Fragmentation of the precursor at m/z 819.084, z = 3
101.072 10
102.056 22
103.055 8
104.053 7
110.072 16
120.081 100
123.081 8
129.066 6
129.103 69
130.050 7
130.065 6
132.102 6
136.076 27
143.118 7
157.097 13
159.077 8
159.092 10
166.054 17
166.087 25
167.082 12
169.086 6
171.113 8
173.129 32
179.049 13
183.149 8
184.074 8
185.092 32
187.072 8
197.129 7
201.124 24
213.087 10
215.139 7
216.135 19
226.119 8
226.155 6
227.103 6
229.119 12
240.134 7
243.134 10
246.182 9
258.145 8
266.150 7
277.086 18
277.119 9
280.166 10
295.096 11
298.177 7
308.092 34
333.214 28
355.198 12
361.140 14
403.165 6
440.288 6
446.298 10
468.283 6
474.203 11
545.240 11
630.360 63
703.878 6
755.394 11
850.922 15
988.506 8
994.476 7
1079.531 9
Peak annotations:
y1: 166.054
y2: 295.096
y14^2+: 850.922
y17^2+: 994.476
y19^2+: 1079.531
b2: 185.092
b3: 298.177
b4: 355.198
b5: 468.283
b8: 755.394
y2-H2O: 277.086
b2-H2O: 167.082
b3-H2O: 280.166
a2: 157.097
a5: 440.288
internal SIG-H2O: 240.134
internal SIG: 258.145
internal PPA: 266.150
immonium E: 102.056
immonium M: 104.053
immonium F: 120.081
immonium W: 159.092
Best hit: PSIGLSAEPPAPKEPKDWFIEM(+15.99)
Conf.: 0.90
PTMs: oxidation on M22
Molecular formula: C113H171N25O34S
Share of listed intensity explained: 36%
Taxon: Mus musculus
Observed mass: 2454.230 Da
Stretches of unproven order: P1-S2, S6-E8, P9-I20

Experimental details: The sample originates from Mus musculus. Conditions of this sample: material: brain; strain: C57BL/KS; genotype: Lepr db/+; health: lean control; time: age 15 weeks. The peptides were not produced by a protease digestion step. The method of fragmentation was HCD.